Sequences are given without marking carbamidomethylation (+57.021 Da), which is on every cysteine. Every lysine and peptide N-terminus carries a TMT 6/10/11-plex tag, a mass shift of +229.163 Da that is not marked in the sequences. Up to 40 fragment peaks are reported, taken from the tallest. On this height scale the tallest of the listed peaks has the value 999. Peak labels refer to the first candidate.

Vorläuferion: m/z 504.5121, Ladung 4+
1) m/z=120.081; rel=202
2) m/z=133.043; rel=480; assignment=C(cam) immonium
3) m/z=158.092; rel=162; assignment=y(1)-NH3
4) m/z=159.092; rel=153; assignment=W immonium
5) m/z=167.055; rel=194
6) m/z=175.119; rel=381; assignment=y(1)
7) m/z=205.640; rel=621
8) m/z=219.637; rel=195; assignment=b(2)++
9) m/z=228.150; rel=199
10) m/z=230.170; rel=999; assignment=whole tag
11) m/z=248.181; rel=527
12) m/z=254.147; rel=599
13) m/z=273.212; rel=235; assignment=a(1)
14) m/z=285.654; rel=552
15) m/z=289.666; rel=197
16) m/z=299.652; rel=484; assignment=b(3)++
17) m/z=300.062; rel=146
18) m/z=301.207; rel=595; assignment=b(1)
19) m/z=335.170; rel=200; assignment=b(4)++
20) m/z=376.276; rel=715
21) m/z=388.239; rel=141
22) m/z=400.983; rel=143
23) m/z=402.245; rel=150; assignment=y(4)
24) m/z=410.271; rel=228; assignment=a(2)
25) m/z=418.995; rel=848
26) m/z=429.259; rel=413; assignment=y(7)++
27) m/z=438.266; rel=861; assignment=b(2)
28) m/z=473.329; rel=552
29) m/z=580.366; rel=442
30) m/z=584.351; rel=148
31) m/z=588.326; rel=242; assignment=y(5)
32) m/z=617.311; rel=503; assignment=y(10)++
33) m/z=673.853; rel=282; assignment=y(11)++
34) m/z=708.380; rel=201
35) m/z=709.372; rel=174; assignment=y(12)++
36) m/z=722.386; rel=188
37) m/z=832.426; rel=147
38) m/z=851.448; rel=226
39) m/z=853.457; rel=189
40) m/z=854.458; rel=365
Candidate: AHCAICTDRIWGLGR [0.99]
PTMs: only the fixed ones; Calculated monoisotopic mass: 2014.0192 Da; Precursor error: +0.0 ppm; Intensity explained: 47%; Cleavages seen: 9 of 14; Source protein: Protein kinase C iota type (PRKCI, P41743); Position in protein: 152-166; Organism: Homo sapiens; Neutral mass: 2014.019 Da; Order not fixed by the main ion series: C6-D8, R9-I10, G12-G14

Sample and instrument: The analysed material came from Homo sapiens. Conditions of this sample: material: lung tissue; clinical group: never-smoker lung adenocarcinoma without EGFR or ALK alteration; extract: tryptic peptides, high-pH reversed-phase fraction, global proteome; fraction: 7. The protease here was trypsin. MS/MS on Q Exactive, fragmentation by HCD.